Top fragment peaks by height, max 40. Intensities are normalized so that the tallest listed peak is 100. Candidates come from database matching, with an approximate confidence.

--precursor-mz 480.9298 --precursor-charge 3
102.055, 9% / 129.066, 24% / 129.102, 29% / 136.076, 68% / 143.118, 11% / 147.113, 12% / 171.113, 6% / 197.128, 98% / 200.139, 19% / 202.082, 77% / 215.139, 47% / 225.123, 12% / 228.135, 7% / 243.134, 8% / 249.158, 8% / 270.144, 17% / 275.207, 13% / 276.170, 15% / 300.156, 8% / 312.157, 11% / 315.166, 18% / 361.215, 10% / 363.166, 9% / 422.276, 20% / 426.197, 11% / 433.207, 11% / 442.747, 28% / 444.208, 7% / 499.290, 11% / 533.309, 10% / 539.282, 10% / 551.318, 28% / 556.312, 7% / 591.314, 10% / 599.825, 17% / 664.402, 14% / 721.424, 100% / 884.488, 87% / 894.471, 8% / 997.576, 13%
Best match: EISNIYGIEFKK 99%
Mods: none
Formula: C67H105N15O20
Calculated monoisotopic mass: 1439.7660 Da
Error: +1.1 ppm
Matched intensity: 81%
Backbone bonds with an ion: 10 of 11
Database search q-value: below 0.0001
Neutral mass: 1439.768 Da
Order not shown by the fragments: E1-I2
Peak assignments:
m/z 102.055: a1
m/z 129.102: y1-18
m/z 136.076: imm(Y)
m/z 143.118: internal-GI-28
m/z 147.113: y1
m/z 171.113: internal-GI
m/z 200.139: internal-NI-28
m/z 202.082: internal-SN
m/z 215.139: a2
m/z 225.123: b2-18
m/z 228.135: internal-NI
m/z 243.134: b2
m/z 275.207: y2
m/z 276.170: internal-FK
m/z 300.156: internal-GIE
m/z 312.157: b3-18
m/z 315.166: internal-ISN
m/z 361.215: y6(2+)
m/z 422.276: y3
m/z 426.197: b4-18
m/z 442.747: y7(2+)
m/z 444.208: b4
m/z 499.290: y8(2+)
m/z 533.309: y4-18
m/z 539.282: b5-18
m/z 551.318: y4
m/z 556.312: y9(2+)
m/z 591.314: y10-17(2+)
m/z 599.825: y10(2+)
m/z 664.402: y5
m/z 721.424: y6
m/z 884.488: y7
m/z 997.576: y8

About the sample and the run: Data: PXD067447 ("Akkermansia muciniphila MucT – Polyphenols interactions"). The sample analysed here came from Akkermansia muciniphila ATCC BAA-835. Sample details: strain: MucT (ATCC BAA-835); material: cells; medium: basal medium; treatment: vehicle control; time: 21 h. Enzyme: trypsin. Precursors were fragmented using HCD; instrument: Orbitrap Exploris 480.